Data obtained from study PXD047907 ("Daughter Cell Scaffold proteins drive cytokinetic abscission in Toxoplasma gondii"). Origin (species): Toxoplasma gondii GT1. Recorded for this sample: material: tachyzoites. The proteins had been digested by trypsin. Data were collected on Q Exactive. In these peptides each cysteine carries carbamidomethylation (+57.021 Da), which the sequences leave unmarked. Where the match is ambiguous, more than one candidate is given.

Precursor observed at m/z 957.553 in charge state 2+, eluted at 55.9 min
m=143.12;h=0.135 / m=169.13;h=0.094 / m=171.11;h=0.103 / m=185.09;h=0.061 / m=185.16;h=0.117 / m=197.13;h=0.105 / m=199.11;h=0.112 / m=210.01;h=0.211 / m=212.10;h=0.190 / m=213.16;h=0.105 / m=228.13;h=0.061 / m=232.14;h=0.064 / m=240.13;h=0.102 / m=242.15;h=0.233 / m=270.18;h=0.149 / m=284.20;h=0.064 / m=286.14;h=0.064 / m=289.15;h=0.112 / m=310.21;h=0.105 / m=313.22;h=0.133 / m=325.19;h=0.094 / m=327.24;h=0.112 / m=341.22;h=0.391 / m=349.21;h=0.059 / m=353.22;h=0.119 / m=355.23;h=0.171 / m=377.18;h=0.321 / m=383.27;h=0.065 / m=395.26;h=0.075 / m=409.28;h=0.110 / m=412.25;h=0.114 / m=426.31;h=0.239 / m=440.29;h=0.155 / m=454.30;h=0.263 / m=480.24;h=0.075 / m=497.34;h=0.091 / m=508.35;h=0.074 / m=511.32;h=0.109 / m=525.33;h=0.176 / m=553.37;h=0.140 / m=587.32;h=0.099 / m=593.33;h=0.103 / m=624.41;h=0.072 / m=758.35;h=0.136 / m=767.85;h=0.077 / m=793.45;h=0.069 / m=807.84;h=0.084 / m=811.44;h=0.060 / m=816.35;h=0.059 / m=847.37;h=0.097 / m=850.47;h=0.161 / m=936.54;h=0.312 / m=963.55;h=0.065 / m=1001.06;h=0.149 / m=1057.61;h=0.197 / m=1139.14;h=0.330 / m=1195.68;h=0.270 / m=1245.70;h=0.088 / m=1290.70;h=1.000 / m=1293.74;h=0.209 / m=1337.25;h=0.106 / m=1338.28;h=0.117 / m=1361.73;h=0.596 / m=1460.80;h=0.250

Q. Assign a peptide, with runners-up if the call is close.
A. VLAGLVAPETLGSLLMTTK
P(correct): 0.99

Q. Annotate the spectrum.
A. y_3 = 349.21, y_4 = 480.24, y_5 = 593.33, y_7 = 793.45, y_8 = 850.47, y_9 = 963.55, y_12 = 1290.70, y_13 = 1361.73, y_14 = 1460.80, b_2 = 213.16, b_3 = 284.20, b_4 = 341.22, b_5 = 454.30, b_6 = 553.37, b_7 = 624.41, a_2 = 185.16, a_4 = 313.22, int(LAG) = 242.15, int(GLV) = 270.18, int(LAGL) = 355.23